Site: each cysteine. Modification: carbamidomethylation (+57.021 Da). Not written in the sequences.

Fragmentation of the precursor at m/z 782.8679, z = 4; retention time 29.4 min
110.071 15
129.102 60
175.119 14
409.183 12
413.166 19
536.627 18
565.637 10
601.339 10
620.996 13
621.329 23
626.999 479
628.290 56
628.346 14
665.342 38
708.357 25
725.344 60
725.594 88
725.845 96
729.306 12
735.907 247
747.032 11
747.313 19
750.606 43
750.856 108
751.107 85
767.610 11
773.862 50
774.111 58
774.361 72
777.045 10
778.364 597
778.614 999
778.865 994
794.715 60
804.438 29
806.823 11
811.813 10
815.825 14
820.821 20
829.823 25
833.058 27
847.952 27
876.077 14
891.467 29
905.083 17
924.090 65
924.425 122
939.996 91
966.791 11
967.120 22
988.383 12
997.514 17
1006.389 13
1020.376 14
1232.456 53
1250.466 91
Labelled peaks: y1 at 175.119, y10 2+ at 601.339, y13 2+ at 735.907, y14 2+ at 804.438, y14 3+ at 536.627, y15 2+ at 847.952, y15 3+ at 565.637, y16 2+ at 891.467, y17 2+ at 939.996, y17 3+ at 626.999, y18 2+ at 997.514, y18 3+ at 665.342, y19 3+ at 708.357, y22 3+ at 794.715, y23 3+ at 833.058, y24 3+ at 876.077, y25 3+ at 905.083, y26 3+ at 924.090, y27 3+ at 966.791, y27 4+ at 725.344, y28 4+ at 750.606, b7 at 747.313, b10 at 1006.389, b12 at 1250.466, b16 2+ at 829.823, b7-H2O at 729.306, b10-H2O at 988.383, b12-H2O at 1232.456, b16-H2O 2+ at 820.821, precursor-H2O 4+ at 778.364, precursor-NH3 4+ at 778.614, internal-PSSH at 409.183, imm. H at 110.071, y27 4+ iso1 at 725.594, y27 4+ iso2 at 725.845, y28 4+ iso1 at 750.856, y28 4+ iso2 at 751.107, precursor-NH3 4+ iso1 at 778.865, y26 3+ iso1 at 924.425, y27 3+ iso1 at 967.120
Rank 1: ETKGSEDSGDEDPSSHPATPRPEFTSVIR
Chance of being right: 0.99
Calculated mass: 3127.4330 Da
Precursor neutral mass: 3127.442 Da
Residues whose order the peaks leave open: S8-D10, P17-T19, P20-I28

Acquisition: Sample details: run type: standard. Precursor fragmentation: HCD. Sample: chemically synthesised peptides.